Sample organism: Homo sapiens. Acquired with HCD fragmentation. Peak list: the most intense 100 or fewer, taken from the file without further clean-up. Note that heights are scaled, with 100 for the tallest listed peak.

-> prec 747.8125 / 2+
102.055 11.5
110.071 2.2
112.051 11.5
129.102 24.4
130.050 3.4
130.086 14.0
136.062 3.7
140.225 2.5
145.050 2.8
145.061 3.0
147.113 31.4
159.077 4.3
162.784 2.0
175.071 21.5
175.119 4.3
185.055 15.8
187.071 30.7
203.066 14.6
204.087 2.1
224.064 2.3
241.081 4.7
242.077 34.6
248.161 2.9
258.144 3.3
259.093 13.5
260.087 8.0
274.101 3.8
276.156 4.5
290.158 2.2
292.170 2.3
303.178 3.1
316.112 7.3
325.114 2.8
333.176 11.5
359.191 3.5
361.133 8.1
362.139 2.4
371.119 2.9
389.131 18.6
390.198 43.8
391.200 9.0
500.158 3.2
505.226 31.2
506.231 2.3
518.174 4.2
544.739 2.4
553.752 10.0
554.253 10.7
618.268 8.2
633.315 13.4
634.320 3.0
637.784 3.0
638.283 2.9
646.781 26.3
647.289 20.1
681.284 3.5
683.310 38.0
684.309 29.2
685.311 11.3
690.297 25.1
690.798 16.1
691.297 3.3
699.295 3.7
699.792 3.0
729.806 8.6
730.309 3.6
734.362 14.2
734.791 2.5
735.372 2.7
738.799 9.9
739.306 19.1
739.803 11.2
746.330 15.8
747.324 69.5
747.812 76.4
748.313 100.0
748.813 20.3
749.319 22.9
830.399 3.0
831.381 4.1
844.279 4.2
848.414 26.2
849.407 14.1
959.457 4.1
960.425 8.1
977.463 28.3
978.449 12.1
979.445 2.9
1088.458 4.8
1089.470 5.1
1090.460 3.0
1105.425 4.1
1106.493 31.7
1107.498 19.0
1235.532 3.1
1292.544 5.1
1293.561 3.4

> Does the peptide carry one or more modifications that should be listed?
Yes, as follows: deamidation on N10.

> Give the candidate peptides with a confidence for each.
DSGEEENTKN(deam)GGEK (prob. 0.99)

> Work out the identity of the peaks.
102.055: immonium E, 129.102: y1-H2O, 130.086: y1-NH3, 145.061: int(SG), 147.113: y1, 159.077: int(GE-CO), 175.071: a2, 185.055: b2-H2O, 187.071: int(GE), 203.066: b2, 241.081: int(EE-H2O), 242.077: b3-H2O, 258.144: y2-H2O, 259.093: int(EE), 260.087: b3, 274.101: int(SGE), 276.156: y2, 316.112: int(GEE), 333.176: y3, 361.133: a4, 362.139: a4 isotope, 371.119: b4-H2O, 389.131: b4, 390.198: y4, 391.200: y4 isotope, 500.158: b5-H2O, 505.226: y5, 506.231: y5 isotope, 518.174: b5, 544.739: y10-H2O²⁺, 553.752: y10²⁺, 554.253: y10²⁺ isotope, 618.268: y11²⁺, 633.315: y6, 634.320: y6 isotope, 637.784: y12-H2O²⁺, 638.283: y12-H2O²⁺ isotope, 646.781: y12²⁺, 681.284: y13-H2O²⁺, 690.297: y13²⁺, 690.798: y13²⁺ isotope, 691.297: y13²⁺ 2nd isotope, 734.362: y7, 735.372: y7 isotope, 738.799: parent-H2O²⁺, 739.306: parent-NH3²⁺, 739.803: parent-NH3²⁺ isotope, 747.812: parent²⁺, 748.313: parent²⁺ isotope, 748.813: parent²⁺ 2nd isotope, 749.319: parent²⁺ 3rd isotope, 830.399: y8-H2O, 831.381: y8-NH3, 848.414: y8, 959.457: y9-H2O, 960.425: y9-NH3, 977.463: y9, 1089.470: y10-NH3, 1105.425: b10, 1106.493: y10, 1107.498: y10 isotope, 1235.532: y11, 1292.544: y12

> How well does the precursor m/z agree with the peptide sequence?
The calculated m/z comes out at 747.8132, for an error of -0.9 ppm.